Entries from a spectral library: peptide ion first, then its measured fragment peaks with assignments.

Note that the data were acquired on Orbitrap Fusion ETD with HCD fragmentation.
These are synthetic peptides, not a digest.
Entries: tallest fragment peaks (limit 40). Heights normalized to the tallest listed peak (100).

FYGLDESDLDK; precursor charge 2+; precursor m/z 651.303
[
Ion at 120.08, int. 100 [immonium F]
Ion at 129.10, int. 20 [y1-H2O]
Ion at 136.08, int. 39 [immonium Y]
Ion at 143.12, int. 13
Ion at 147.11, int. 14 [y1]
Ion at 171.11, int. 16
Ion at 173.13, int. 20
Ion at 175.12, int. 12
Ion at 199.18, int. 20
Ion at 201.12, int. 16
Ion at 205.08, int. 11
Ion at 227.18, int. 9
Ion at 244.17, int. 14
Ion at 249.13, int. 25
Ion at 273.16, int. 19
Ion at 277.12, int. 81
Ion at 283.15, int. 57 [a2]
Ion at 300.16, int. 8
Ion at 311.14, int. 11 [b2]
Ion at 316.12, int. 15
Ion at 318.18, int. 53
Ion at 334.13, int. 11
Ion at 368.16, int. 13 [b3]
Ion at 392.15, int. 48
Ion at 419.23, int. 15
Ion at 447.22, int. 21
Ion at 481.20, int. 25
Ion at 493.79, int. 12
Ion at 562.25, int. 11
Ion at 577.29, int. 8 [y5]
Ion at 633.30, int. 10
Ion at 706.33, int. 11 [y6]
Ion at 815.41, int. 9
Ion at 821.35, int. 18 [y7]
Ion at 903.45, int. 11
Ion at 974.49, int. 12
Ion at 986.58, int. 20
Ion at 991.46, int. 61 [y9]
Ion at 1075.53, int. 26
Ion at 1154.53, int. 11 [y10]
]
Assignment confidence: firm